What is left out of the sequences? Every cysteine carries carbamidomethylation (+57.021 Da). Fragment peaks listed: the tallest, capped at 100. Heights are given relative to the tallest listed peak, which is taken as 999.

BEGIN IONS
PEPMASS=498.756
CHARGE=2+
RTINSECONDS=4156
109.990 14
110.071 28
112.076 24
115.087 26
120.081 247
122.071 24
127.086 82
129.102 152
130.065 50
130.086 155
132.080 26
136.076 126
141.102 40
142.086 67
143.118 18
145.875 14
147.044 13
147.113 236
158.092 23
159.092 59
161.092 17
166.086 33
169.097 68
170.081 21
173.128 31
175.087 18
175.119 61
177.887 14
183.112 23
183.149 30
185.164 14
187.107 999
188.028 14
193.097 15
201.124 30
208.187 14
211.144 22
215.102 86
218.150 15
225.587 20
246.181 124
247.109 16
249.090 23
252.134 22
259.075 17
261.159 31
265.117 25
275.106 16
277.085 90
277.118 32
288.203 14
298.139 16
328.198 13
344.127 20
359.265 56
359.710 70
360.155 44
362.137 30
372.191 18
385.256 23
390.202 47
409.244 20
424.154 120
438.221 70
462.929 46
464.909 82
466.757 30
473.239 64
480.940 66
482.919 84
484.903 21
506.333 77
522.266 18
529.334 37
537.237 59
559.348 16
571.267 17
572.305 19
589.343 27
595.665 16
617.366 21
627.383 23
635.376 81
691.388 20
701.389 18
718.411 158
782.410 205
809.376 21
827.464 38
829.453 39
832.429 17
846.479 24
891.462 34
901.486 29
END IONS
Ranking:
1. DVM(ox)EFLVK	0.99
PTMs: oxidation on M3
Formula: C45H73N9O14S
Calculated monoisotopic mass: 995.4998 Da
Explained intensity: 59%
Bonds covered: 6 of 7
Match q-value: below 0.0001
Neutral mass: 995.497 Da
Residues the ladder does not order: D1-V2
Peak identities: F immonium = 120.081, y1-18 = 129.102, y1-17 = 130.086, y1 = 147.113, a2 = 187.107, b2 = 215.102, y2 = 246.181, int. VM(ox) = 247.109, int. M(ox)E-28 = 249.090, int. M(ox)E-18 = 259.075, int. FL = 261.159, int. M(ox)E = 277.085, int. EF = 277.118, b3-64 = 298.139, b3-18 = 344.127, y3 = 359.265, b3 = 362.137, int. EFL-18 = 372.191, int. EFL = 390.202, int. M(ox)EF = 424.154, precursor-64^2 = 466.757, y4 = 506.333, int. M(ox)EFL = 537.237, y5-18 = 617.366, y5 = 635.376, y6-64 = 718.411, y6 = 782.410

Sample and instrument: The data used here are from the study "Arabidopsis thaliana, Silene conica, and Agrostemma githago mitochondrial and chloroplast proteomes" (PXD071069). Sample details: organism: Arabidopsis thaliana; strain: Col-0; material: purified chloroplasts from rosette leaves; time: about 9 weeks after sowing; medium: potting mix, short day (10 h light); extract: PreOmics iST lysis, S-trap tryptic digest. Enzyme used for proteolysis: trypsin. Fragmentation was carried out by HCD, with Q Exactive HF as the instrument.